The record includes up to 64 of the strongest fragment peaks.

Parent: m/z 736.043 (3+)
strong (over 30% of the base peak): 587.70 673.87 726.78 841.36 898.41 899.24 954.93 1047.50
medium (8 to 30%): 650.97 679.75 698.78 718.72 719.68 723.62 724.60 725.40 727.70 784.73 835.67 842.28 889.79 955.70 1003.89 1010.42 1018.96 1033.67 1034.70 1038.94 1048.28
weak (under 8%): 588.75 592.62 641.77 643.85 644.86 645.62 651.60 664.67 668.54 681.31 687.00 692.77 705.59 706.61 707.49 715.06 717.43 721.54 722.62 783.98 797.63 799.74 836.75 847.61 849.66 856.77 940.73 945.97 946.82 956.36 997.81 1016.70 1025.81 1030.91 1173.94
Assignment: LGQLNNDYDPLKNEFQVAK - 99%
Chemical formula: C98H152N26O32
Monoisotopic mass: 2205.1066 Da
Backbone bonds with an ion: 9 of 18
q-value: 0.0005
Source protein: Uncharacterized protein (SELMODRAFT_270248, D8QP55)
Protein positions: 140-158
Species: Selaginella moellendorffii
Observed mass: 2205.107 Da
Order taken from the database: Y8-D9, P10-K12, N13-K19
Interpreted peaks: 835.67 [y7], 587.70 [y10++], 726.78 [y12++], 783.98 [y13++], 841.36 [y14++], 898.41 [y15++], 954.93 [y16++], 1018.96 [y17++], 1047.50 [y18++], 836.75 [y7 iso1]

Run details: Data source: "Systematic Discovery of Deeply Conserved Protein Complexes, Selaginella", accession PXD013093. Source species: Selaginella moellendorffii. Sample details: run type: fraction series; material: green tissue; extract: native protein extract, size exclusion chromatography; fraction: SEC fraction 23. The proteins underwent trypsin digestion. The data come from Orbitrap Fusion Lumos. MS2 resolution: low (0.5 m/z tolerance).